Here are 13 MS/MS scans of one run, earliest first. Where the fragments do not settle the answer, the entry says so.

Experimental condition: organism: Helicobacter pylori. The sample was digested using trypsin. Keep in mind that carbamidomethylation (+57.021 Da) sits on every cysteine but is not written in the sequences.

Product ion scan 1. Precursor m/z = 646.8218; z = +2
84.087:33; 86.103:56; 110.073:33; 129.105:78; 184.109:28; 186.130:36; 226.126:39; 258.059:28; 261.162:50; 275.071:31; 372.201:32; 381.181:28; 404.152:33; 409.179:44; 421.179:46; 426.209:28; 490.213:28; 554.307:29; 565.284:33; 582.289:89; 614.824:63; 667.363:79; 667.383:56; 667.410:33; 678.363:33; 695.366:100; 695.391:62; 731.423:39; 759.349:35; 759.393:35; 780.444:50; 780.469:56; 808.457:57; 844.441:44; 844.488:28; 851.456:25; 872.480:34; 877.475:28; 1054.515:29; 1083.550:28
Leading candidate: RGM[Oxidation]EVGLICNK
ID confidence: 90%
Other contenders: none
Modifications: oxidation on M3 | Observed mass: 1291.629 Da
Fragment annotation:
| m/z | ion |
|---|---|
| 404.152 | y3-NH3 |
| 421.179 | y3 |
| 426.209 | b4-CH4SO |
| 490.213 | b4 |
| 614.824 | precursor-CH4SO²⁺ |
| 759.393 | b7 |
| 872.480 | b8 |

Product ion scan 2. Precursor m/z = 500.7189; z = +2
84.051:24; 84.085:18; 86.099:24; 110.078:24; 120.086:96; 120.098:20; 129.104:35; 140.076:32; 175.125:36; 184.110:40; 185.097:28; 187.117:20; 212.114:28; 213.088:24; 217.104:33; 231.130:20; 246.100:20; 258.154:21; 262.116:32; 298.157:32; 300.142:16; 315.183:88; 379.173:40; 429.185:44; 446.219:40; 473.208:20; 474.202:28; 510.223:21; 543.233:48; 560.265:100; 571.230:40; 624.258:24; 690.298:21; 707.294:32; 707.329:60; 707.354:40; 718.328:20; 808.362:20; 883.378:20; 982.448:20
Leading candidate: QTFNMGM[Oxidation]R
ID confidence: 85%
Other contenders: none
Modifications: oxidation on M7 | Observed mass: 999.423 Da
Fragment annotation:
| m/z | ion |
|---|---|
| 213.088 | b2-NH3 |
| 379.173 | y3 |
| 446.219 | y4-CH4SO |
| 473.208 | b4-H2O |
| 474.202 | b4-NH3 |
| 510.223 | y4 |
| 560.265 | y5-CH4SO |
| 624.258 | y5 |
| 707.329 | y6-CH4SO |

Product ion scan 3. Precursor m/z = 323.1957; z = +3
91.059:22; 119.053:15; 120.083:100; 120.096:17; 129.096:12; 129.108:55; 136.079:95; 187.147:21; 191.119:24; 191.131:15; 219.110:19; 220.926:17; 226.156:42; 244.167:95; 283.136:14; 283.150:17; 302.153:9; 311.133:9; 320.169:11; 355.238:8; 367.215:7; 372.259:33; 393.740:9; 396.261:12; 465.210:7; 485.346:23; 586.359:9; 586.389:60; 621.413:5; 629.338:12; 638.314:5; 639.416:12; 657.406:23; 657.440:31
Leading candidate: YFATLKPK
ID confidence: 99%
Other contenders: none
Modifications: none | Observed mass: 966.565 Da
Fragment annotation:
| m/z | ion |
|---|---|
| 120.083 | imm. F |
| 226.156 | y2-H2O |
| 244.167 | y2 |
| 311.133 | b2 |
| 355.238 | y3-NH3 |
| 372.259 | y3 |
| 393.740 | y7-H2O²⁺ |
| 465.210 | b4-H2O |
| 485.346 | y4 |
| 586.389 | y5 |
| 639.416 | y6-H2O |
| 657.440 | y6 |

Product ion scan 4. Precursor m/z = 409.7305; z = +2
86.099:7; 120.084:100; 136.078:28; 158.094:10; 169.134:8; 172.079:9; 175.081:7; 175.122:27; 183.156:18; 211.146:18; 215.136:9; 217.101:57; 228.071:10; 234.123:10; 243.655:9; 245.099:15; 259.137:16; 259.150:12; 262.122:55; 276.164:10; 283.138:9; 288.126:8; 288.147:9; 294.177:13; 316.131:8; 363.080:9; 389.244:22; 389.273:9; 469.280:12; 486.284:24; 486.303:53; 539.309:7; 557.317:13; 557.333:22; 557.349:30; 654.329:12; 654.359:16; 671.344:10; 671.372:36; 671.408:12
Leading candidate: FNAPLTR
ID confidence: 99%
Other contenders: none
Modifications: none | Observed mass: 817.446 Da
Fragment annotation:
| m/z | ion |
|---|---|
| 86.099 | imm. L/I |
| 158.094 | y1-NH3 |
| 175.122 | y1 |
| 215.136 | int. LT |
| 234.123 | a2 |
| 243.655 | y4²⁺ |
| 259.137 | y2-NH3 |
| 262.122 | b2 |
| 276.164 | y2 |
| 283.138 | int. NAP |
| 316.131 | b3-NH3 |
| 389.244 | y3 |
| 469.280 | y4-NH3 |
| 486.303 | y4 |
| 557.333 | y5 |
| 654.359 | y6-NH3 |
| 671.372 | y6 |

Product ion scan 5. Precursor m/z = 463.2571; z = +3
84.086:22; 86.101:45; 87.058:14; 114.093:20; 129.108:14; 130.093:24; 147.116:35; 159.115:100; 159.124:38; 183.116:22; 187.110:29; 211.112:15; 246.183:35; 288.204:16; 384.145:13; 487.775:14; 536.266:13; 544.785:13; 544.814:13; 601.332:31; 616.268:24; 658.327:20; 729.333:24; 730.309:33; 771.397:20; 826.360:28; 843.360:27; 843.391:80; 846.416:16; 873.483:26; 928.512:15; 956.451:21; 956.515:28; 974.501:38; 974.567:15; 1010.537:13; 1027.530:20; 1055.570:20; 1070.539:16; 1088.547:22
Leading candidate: SVLNTNERDIVK
ID confidence: 90%
Other contenders: none
Modifications: none | Observed mass: 1386.749 Da
Fragment annotation:
| m/z | ion |
|---|---|
| 147.116 | y1 |
| 159.115 | a2 |
| 187.110 | b2 |
| 246.183 | y2 |
| 487.775 | y8²⁺ |
| 536.266 | y9-NH3²⁺ |
| 544.785 | y9²⁺ |
| 601.332 | y10²⁺ |
| 873.483 | y7 |
| 956.515 | y8-H2O |
| 1070.539 | y9-H2O |

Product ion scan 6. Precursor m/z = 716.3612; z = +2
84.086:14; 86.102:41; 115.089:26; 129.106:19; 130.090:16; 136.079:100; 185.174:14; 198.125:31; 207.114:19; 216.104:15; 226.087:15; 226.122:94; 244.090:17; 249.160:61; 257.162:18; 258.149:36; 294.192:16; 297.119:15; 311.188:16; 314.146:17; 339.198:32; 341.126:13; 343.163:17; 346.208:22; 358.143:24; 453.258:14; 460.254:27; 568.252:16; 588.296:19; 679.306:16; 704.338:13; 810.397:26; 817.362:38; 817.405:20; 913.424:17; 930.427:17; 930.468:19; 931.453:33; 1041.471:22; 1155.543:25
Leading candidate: YLPQLNDQNAQK
ID confidence: 90%
Other contenders: none
Modifications: none | Observed mass: 1430.708 Da
Fragment annotation:
| m/z | ion |
|---|---|
| 136.079 | imm. Y |
| 249.160 | a2 |
| 257.162 | y2-H2O |
| 258.149 | y2-NH3 |
| 314.146 | int. QNA |
| 343.163 | y6-H2O²⁺ |
| 346.208 | y3 |
| 460.254 | y4 |
| 913.424 | y8-NH3 |
| 930.468 | y8 |

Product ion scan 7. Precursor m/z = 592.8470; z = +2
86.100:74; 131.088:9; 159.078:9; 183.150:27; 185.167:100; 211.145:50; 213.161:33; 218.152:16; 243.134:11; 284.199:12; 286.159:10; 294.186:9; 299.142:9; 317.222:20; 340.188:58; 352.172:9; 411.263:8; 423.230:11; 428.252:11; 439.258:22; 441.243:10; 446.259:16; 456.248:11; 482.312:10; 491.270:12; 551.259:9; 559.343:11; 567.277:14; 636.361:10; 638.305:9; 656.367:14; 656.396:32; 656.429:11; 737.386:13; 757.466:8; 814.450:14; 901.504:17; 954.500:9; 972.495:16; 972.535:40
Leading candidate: VIASGTPLEVAK
ID confidence: 99%
Other contenders: none
Modifications: none | Observed mass: 1183.679 Da
Fragment annotation:
| m/z | ion |
|---|---|
| 185.167 | a2 |
| 213.161 | b2 |
| 218.152 | y2 |
| 284.199 | b3 |
| 317.222 | y3 |
| 340.188 | int. PLE |
| 428.252 | b5 |
| 439.258 | int. PLEV |
| 446.259 | y4 |
| 559.343 | y5 |
| 656.396 | y6 |
| 901.504 | y9 |
| 972.535 | y10 |

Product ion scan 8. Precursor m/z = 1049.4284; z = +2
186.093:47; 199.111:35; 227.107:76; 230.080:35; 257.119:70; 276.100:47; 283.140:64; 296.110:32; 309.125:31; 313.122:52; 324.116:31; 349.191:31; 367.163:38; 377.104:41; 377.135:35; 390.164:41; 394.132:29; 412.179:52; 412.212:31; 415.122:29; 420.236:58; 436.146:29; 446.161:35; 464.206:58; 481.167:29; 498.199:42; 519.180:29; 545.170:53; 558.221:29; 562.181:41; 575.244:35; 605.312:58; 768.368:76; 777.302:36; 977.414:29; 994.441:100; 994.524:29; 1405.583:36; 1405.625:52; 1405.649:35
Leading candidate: DNM[Oxidation]QGMPANEPEYGQAMAK
ID confidence: 55%
Other contenders: DNMQGM[Oxidation]PANEPEYGQAMAK (prob. 35%)
Observed mass: 2096.842 Da
Fragment annotation, taking the likeliest candidate:
| m/z | ion |
|---|---|
| 230.080 | b2 |
| 349.191 | y3 |
| 420.236 | y4 |
| 498.199 | b5-CH4SO |
| 545.170 | b5-NH3 |
| 605.312 | y6 |
| 768.368 | y7 |
| 1405.649 | y13 |

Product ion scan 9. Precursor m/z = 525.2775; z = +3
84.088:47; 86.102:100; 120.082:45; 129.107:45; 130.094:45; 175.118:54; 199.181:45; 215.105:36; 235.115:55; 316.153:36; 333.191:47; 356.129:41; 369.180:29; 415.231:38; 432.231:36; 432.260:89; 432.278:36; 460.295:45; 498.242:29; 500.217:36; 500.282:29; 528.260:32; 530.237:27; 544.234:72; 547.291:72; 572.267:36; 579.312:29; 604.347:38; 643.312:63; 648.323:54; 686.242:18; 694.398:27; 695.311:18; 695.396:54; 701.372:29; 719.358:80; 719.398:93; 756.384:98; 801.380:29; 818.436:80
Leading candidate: KNDADVLVATDVASR
ID confidence: 99%
Other contenders: none
Modifications: none | Observed mass: 1572.811 Da
Fragment annotation:
| m/z | ion |
|---|---|
| 175.118 | y1 |
| 215.105 | b4²⁺ |
| 316.153 | y6-NH3²⁺ |
| 333.191 | y3 |
| 415.231 | y4-NH3 |
| 432.260 | y4 |
| 544.234 | b5 |
| 547.291 | y5 |
| 643.312 | b6 |
| 648.323 | y6 |
| 719.358 | y7 |
| 756.384 | b7 |
| 818.436 | y8 |

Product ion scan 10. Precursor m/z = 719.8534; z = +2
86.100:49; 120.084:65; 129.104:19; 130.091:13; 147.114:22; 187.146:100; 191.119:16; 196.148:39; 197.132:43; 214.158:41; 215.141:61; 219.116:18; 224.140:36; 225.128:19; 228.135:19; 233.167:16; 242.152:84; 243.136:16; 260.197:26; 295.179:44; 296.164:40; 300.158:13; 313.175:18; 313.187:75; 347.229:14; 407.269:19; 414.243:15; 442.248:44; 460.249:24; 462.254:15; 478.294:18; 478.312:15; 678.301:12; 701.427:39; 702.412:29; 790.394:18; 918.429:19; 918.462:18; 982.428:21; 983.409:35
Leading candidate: TLLEGASASM[Oxidation]DSLK
ID confidence: 90%
Other contenders: none
Modifications: oxidation on M10 | Observed mass: 1437.692 Da
Fragment annotation:
| m/z | ion |
|---|---|
| 129.104 | y1-H2O |
| 147.114 | y1 |
| 187.146 | a2 |
| 197.132 | b2-H2O |
| 215.141 | b2 |
| 260.197 | y2 |
| 300.158 | int. LEG |
| 347.229 | y3 |
| 462.254 | y4 |
| 678.301 | y6-H2O |
| 790.394 | y8-CH4SO |

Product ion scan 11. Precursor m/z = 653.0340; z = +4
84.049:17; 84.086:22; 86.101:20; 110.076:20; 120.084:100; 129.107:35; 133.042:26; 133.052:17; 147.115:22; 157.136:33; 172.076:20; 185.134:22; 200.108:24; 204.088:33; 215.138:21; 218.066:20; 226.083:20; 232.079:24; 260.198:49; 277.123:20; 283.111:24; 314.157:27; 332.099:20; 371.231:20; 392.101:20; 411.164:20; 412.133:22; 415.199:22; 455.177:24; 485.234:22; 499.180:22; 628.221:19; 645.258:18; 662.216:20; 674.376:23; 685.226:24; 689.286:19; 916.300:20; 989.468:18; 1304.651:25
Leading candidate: ALENGCFVCACNHSGEETNAQLK
ID confidence: 60%
Other contenders: none
Observed mass: 2608.107 Da
Fragment annotation:
| m/z | ion |
|---|---|
| 133.042 | imm. C(cam) |
| 147.115 | y1 |
| 157.136 | a2 |
| 260.198 | y2 |
| 371.231 | y3-NH3 |
| 485.234 | b5 |
| 645.258 | b6 |
| 674.376 | y6 |

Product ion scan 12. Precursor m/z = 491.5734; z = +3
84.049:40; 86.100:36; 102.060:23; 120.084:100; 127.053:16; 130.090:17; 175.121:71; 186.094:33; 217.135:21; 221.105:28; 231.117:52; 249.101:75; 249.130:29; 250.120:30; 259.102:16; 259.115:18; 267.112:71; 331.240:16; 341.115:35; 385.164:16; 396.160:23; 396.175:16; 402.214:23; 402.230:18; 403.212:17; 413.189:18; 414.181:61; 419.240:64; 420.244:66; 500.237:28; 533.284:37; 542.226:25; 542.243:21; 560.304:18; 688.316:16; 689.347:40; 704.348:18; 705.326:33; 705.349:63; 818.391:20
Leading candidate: EHFQLEENDALK
ID confidence: 99%
Other contenders: none
Modifications: none | Observed mass: 1471.698 Da
Fragment annotation:
| m/z | ion |
|---|---|
| 86.100 | imm. L/I |
| 120.084 | imm. F |
| 249.101 | b2-H2O |
| 267.112 | b2 |
| 331.240 | y3 |
| 396.160 | b3-H2O |
| 414.181 | b3 |
| 500.237 | int. QLEE |
| 542.243 | b4 |
| 560.304 | y5 |
| 689.347 | y6 |
| 818.391 | y7 |

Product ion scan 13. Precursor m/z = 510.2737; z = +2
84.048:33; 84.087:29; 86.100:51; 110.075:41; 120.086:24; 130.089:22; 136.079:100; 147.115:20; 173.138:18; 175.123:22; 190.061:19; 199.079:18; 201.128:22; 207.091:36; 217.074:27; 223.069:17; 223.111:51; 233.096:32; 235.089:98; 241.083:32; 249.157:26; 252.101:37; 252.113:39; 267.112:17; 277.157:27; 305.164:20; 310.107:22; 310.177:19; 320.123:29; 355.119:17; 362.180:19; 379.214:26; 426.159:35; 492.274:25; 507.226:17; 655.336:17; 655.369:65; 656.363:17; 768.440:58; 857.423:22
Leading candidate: NHIYLGFR
ID confidence: 90%
Other contenders: none
Modifications: none | Observed mass: 1018.533 Da
Fragment annotation:
| m/z | ion |
|---|---|
| 252.113 | b2 |
| 305.164 | y2-NH3 |
| 362.180 | y3-NH3 |
| 379.214 | y3 |
| 655.369 | y5 |
| 768.440 | y6 |